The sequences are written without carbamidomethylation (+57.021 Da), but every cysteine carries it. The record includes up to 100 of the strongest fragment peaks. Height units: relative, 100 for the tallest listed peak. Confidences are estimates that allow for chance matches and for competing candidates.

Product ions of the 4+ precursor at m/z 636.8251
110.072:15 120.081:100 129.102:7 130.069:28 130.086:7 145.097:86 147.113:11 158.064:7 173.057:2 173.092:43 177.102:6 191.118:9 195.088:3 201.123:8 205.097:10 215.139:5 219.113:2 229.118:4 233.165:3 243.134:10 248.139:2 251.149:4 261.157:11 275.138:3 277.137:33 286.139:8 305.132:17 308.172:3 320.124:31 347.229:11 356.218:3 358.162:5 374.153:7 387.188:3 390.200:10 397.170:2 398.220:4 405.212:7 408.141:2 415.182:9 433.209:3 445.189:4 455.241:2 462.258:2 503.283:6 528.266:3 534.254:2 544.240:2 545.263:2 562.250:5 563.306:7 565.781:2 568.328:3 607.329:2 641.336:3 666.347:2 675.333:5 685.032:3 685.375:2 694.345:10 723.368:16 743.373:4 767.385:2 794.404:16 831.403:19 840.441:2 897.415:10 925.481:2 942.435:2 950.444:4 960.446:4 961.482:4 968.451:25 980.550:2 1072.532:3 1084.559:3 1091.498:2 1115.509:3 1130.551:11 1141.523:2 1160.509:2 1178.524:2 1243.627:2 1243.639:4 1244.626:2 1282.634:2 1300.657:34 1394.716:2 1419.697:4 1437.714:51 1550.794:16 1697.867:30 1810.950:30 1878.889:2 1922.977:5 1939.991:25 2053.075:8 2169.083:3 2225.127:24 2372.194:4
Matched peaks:
110.07 → imm H
120.08 → imm F
129.10 → y1-18
130.09 → y1-17
145.10 → a2
147.11 → y1
173.06 → internal GD
173.09 → b2
177.10 → internal FG-28
191.12 → internal AF-28
195.09 → internal HG
201.12 → internal SL
205.10 → internal FG
215.14 → internal LE-28
219.11 → internal AF
229.12 → internal DL
243.13 → internal LE
251.15 → internal LH
286.14 → internal GDL
308.17 → internal LHG
320.12 → internal FGD
347.23 → y3
356.22 → internal LEI
358.16 → internal DLE
390.20 → internal EIF
398.22 → internal FLH
415.18 → internal GDLE
433.21 → internal FGDL
455.24 → internal FLHG
462.26 → y4
503.28 → internal LEIF
528.27 → y9-18^2
563.31 → y5
565.78 → y10^2
685.03 → y18^3
694.35 → y6
723.37 → y19^3
767.39 → y14-17^2
831.40 → y7
942.44 → y8-18
960.45 → y8
1084.56 → y19^2
1130.55 → y10
1243.64 → y11
1244.63 → b11
1300.66 → y12
1419.70 → y13-18
1437.71 → y13
1550.79 → y14
1697.87 → y15
1810.95 → y16
1922.98 → y17-17
1939.99 → y17
2053.08 → y18
2225.13 → y20
2372.19 → y21
Likeliest peptide: TAFGDLEIFLHGLGLEHMTDSLK, 99%
Calculated mass: 2543.2730 Da | Precursor mass error: -0.7 ppm | Share of listed intensity explained: 75% | Cleavages seen: 19 of 22 | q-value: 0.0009 | Protein: Ankyrin repeat, SAM and basic leucine zipper domain-containing protein 1 (Asz1, Q8VD46) | Protein positions: 274-296 | Specificity: one end was not made by the enzyme | Order taken from the database: T1-A2, G14-L15, S21-L22

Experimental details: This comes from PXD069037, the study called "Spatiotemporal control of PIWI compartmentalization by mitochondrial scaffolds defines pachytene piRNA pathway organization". The biological source of the sample is Mus musculus. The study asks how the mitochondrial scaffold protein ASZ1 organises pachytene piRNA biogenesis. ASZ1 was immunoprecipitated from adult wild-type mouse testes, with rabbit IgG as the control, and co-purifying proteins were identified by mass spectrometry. Sample details: material: testis; genotype: wild type; time: adult; extract: immunoprecipitate. Proteins were proteolysed with trypsin. Tandem mass spectra were obtained on Q Exactive. These are deconvoluted peaks, so an ion of higher charge, the precursor included, can appear at its 1+ m/z.